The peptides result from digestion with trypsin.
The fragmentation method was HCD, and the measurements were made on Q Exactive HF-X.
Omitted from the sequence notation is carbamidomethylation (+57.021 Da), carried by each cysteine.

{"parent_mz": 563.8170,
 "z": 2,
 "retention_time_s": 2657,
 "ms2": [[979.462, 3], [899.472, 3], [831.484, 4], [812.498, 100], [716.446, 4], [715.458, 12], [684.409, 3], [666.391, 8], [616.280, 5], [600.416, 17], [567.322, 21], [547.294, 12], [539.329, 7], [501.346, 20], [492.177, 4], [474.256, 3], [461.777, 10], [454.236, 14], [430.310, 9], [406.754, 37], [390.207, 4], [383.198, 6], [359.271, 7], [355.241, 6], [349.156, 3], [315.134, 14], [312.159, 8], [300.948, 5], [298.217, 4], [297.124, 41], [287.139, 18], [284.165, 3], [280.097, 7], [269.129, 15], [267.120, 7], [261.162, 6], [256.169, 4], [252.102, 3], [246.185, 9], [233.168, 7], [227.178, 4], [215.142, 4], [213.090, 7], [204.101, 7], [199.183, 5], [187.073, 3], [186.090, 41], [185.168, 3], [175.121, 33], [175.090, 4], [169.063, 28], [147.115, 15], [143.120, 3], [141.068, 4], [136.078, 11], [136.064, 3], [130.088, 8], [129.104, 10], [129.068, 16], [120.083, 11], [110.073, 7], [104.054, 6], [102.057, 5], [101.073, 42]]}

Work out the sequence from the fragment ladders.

Precursor m/z 563.8170 at 2+ works out to 1125.619 Da neutral mass.

Starting from water plus a proton (19.018), the y series reads from the C-terminus:
y1 147.115: +128.097 = K
y2 246.185: +99.070 = V
y3 359.271: +113.086 = L/I
y4 430.310: +71.039 = A
y5 501.346: +71.036 = A
y6 600.416: +99.070 = V
y8 812.498: +212.082 = possibly D + P (order not shown)
What remains between the final y ion and the whole peptide (MH+)? 314.13 = possibly Q + W (order not shown)

b ions in order from the N-terminus, measured from a proton (1.007):
b? 187.073: +186.066 = possibly W, or A + D, or E + G (order not shown)
b? 315.134: +128.061 = Q

Reading, N- to C-terminus: <186.066>Q<212.082>VAALVK (unresolved stretches are given as masses). Read L as L or I.

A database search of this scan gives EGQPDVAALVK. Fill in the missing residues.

186.066 Da is EG, whose residues add up to 186.064.
212.082 Da is PD, whose residues add up to 212.080.
Total: 1125.603 Da calculated, 1125.619 Da from the precursor.

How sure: almost certain, 99%
Assignments: Imm-Q 101.073, a1 102.057, y1-H2O 129.104, y1-NH3 130.088, y1 147.115, b2-H2O 169.063, int(GQ) 186.090, b2 187.073, int(PD) 213.090, y2 246.185, int(AAL) 256.169, a3 287.139, b3-H2O 297.124, int(PDV) 312.159, b3 315.134, int(VAAL) 355.241, y3 359.271, int(PDVA) 383.198, y8 2+ 406.754, y4 430.310, int(PDVAA) 454.236, y9-H2O 2+ 461.777, y5 501.346, int(PDVAAL) 567.322, y6 600.416, y8 812.498